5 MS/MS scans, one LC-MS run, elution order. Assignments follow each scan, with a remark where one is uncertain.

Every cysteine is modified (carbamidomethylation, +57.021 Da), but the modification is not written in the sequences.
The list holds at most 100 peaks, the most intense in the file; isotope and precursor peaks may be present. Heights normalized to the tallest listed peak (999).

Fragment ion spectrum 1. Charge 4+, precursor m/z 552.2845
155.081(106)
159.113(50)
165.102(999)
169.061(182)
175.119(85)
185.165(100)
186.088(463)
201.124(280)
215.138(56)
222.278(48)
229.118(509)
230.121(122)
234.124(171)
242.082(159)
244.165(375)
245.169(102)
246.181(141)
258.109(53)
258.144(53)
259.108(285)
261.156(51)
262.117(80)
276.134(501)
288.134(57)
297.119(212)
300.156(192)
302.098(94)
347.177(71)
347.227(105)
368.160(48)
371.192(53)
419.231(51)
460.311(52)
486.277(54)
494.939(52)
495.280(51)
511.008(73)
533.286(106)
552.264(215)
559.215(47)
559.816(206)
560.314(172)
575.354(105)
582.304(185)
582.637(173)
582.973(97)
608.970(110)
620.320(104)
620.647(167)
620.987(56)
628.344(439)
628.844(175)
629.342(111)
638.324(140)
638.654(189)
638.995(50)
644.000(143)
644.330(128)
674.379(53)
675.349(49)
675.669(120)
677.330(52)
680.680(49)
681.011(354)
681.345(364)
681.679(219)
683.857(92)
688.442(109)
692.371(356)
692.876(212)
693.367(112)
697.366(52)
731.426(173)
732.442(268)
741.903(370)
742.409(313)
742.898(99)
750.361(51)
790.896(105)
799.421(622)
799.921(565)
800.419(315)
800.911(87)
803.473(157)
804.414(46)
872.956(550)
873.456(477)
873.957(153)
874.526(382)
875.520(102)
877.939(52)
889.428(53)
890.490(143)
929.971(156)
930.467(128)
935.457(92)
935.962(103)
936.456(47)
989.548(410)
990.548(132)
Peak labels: y2 246.181, y3 347.227, y4 460.311, y8++ 486.277, y9++ 559.816, y10++ 628.344, y10+++ 419.231, y11++ 692.371, y12++ 741.903, y12+++ 494.939, y13++ 799.421, y13+++ 533.286, y14++ 872.956, y14+++ 582.304, y15++ 929.971, y15+++ 620.320, y16+++ 644.000, b2 276.134, b3 347.177, y11-NH3++ 683.857, y13-NH3++ 790.896, b2-NH3 259.108, y9++ isotope 560.314, y14+++ isotope 582.637, y14+++ 2nd isotope 582.973, y10++ isotope 628.844, y10++ 2nd isotope 629.342, y16+++ isotope 644.330, y11++ isotope 692.876, y12++ isotope 742.409, y13++ isotope 799.921, y13++ 2nd isotope 800.419, y14++ isotope 873.456, y14++ 2nd isotope 873.957, y15++ isotope 930.467
Proposed sequence: FQANFDVQHFRPEEITVK via the M+1 peak
Assignment confidence: confident, 99%
Alternative assignments: none in contention
Explained intensity: 44% | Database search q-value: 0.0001

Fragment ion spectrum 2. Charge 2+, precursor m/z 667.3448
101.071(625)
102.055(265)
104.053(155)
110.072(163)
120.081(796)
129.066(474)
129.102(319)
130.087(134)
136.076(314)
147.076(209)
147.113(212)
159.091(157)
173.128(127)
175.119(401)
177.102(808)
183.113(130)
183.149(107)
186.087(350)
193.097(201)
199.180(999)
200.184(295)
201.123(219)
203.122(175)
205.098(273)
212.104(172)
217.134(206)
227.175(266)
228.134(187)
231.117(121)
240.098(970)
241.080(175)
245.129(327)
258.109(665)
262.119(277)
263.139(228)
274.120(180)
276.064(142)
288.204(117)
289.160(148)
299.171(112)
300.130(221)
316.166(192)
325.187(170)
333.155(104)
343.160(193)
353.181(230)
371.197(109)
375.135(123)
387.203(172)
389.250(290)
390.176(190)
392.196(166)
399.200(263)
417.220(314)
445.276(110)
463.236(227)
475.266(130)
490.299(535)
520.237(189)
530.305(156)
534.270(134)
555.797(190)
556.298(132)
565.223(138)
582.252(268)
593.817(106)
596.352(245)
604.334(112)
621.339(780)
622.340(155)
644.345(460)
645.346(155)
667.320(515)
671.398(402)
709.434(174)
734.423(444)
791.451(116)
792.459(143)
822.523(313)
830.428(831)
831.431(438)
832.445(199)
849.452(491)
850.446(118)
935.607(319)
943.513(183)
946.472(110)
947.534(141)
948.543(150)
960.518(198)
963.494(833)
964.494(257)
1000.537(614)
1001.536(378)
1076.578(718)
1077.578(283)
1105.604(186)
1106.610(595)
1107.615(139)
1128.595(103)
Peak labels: y1 175.119, y2 288.204, y3 389.250, y4 490.299, y5 621.339, y6 734.423, y7 849.452, y8 963.494, y9 1076.578, b2 258.109, y8-NH3 946.472, y10-H2O++ 593.817, b2-H2O 240.098, b2-NH3 241.080, b3-H2O 353.181, b5-H2O 582.252, a1 102.055, int. LNN(deam) 343.160, immonium Q 101.071, immonium M 104.053, y5 isotope 622.340, y8 isotope 964.494, y9 isotope 1077.578
Proposed sequence: EQLNN(deam)LMTTLR
Assignment confidence: confident, 99%
Alternative assignments: none in contention
Explained intensity: 32% | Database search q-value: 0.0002

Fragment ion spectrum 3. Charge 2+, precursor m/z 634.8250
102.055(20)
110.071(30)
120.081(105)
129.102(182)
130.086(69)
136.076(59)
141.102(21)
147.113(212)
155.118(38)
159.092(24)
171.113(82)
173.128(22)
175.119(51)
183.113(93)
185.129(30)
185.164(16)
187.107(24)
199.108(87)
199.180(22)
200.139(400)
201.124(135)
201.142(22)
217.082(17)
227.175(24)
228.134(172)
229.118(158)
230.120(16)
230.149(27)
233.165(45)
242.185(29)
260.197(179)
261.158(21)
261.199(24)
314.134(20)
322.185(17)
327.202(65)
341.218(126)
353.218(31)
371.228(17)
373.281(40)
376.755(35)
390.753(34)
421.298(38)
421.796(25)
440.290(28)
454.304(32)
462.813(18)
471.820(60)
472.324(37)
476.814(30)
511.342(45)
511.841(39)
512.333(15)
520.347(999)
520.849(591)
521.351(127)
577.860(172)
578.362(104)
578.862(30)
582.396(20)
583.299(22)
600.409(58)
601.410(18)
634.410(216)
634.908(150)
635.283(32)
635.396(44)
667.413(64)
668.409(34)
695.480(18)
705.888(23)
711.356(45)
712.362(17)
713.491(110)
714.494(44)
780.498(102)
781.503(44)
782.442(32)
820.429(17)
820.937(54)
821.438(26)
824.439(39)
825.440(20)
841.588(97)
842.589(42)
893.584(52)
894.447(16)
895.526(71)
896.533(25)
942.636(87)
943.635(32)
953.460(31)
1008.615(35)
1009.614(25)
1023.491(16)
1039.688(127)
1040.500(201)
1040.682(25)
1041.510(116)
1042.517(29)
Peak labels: y1 175.119, y2 322.185, y4 583.299, y5 711.356, y6 824.439, y8 1040.500, b2 228.134, y8-NH3 1023.491, a2 200.139, immonium E 102.055, immonium F 120.081, a2 isotope 201.142, y5 isotope 712.362, y6 isotope 825.440, y8 isotope 1041.510, y8 2nd isotope 1042.517
Proposed sequence: NISEIQNFFR via the M+1 peak
Assignment confidence: leaning, 70%
Alternative assignments: none in contention

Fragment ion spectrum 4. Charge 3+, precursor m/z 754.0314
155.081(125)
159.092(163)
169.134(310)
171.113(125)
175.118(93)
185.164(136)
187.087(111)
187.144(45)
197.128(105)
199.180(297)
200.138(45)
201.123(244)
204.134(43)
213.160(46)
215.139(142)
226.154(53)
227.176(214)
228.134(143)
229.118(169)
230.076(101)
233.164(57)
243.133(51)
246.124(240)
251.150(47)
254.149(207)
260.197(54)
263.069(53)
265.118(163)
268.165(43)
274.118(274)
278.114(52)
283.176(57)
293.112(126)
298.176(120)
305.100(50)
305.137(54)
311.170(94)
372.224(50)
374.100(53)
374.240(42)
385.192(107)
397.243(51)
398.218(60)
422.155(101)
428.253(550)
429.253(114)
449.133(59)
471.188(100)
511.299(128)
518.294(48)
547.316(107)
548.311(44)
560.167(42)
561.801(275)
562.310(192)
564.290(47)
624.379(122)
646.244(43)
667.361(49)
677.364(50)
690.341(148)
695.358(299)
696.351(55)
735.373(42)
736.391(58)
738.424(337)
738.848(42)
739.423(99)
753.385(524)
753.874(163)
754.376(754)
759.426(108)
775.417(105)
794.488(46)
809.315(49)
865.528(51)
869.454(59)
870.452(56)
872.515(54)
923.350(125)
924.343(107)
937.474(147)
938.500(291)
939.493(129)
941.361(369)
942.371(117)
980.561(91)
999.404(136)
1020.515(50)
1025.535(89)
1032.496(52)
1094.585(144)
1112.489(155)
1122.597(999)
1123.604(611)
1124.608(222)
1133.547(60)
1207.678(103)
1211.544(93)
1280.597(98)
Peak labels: y4 428.253, y8 869.454, y10 1025.535, y11 1122.597, y11++ 561.801, b2 274.118, b8 941.361, b6-H2O 646.244, b7-H2O 809.315, b8-H2O 923.350, a2 246.124, int. VPG 254.149, int. NPV 311.170, int. PGVM 385.192, immonium W 159.092, y4 isotope 429.253, y8 isotope 870.452, b8 isotope 942.371, y11 isotope 1123.604, y11 2nd isotope 1124.608
Proposed sequence: SWSSDTYNPVPGVMPNVPPSK via the M+1 peak
Assignment confidence: fairly confident, 90%
Alternative assignments: none in contention
Explained intensity: 34% | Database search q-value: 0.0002

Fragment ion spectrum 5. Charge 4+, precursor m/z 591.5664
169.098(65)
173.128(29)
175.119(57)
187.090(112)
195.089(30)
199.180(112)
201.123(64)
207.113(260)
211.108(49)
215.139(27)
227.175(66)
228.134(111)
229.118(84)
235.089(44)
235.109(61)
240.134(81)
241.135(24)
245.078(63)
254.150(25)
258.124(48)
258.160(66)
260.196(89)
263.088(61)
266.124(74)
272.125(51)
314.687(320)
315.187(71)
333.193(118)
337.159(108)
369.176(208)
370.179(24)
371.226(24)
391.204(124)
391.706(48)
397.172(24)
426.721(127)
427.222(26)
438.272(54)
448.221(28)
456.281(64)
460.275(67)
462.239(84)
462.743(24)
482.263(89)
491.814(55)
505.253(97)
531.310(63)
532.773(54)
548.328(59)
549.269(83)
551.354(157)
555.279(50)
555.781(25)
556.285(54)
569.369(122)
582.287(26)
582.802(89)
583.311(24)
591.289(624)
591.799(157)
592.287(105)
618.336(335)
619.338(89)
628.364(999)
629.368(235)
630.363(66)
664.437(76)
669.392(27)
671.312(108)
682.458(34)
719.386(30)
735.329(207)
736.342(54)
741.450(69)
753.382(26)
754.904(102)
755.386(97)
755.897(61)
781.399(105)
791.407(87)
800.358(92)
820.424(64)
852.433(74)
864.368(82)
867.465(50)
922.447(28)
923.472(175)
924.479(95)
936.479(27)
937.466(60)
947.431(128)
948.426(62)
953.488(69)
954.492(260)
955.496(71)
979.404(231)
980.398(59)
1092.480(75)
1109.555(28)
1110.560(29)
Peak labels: y2 260.196, y4 460.275, y5 531.310, y6 628.364, y6++ 314.687, y7 741.450, y7++ 371.226, y9++ 456.281, b2 195.089, b3 266.124, b4 337.159, b6 505.253, b7 618.336, b8 781.399, b8++ 391.204, b9 852.433, b9++ 426.721, b10 923.472, b10++ 462.239, b11 1109.555, b11++ 555.279, int. AAP 240.134, int. AAE 272.125, int. PAAE 369.176, int. PAAEL 482.263, int. AAP isotope 241.135, y6++ isotope 315.187, int. PAAE isotope 370.179, b8++ isotope 391.706, b9++ isotope 427.222, b10++ isotope 462.743, b11++ isotope 555.781, b7 isotope 619.338, y6 isotope 629.368, b10 isotope 924.479, b11 isotope 1110.560
Proposed sequence: GHAAPALYAAWVEN(deam)GLIPAAELK
Assignment confidence: fairly confident, 85%
Alternative assignments: none in contention
Explained intensity: 43%

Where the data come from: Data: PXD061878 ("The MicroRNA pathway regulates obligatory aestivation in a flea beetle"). Organism(s): Psylliodes chrysocephalus. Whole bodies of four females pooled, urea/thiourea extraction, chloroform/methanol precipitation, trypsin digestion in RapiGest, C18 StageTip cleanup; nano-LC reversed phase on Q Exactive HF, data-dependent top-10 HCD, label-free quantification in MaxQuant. Protein cleavage by trypsin. The fragments were produced by HCD.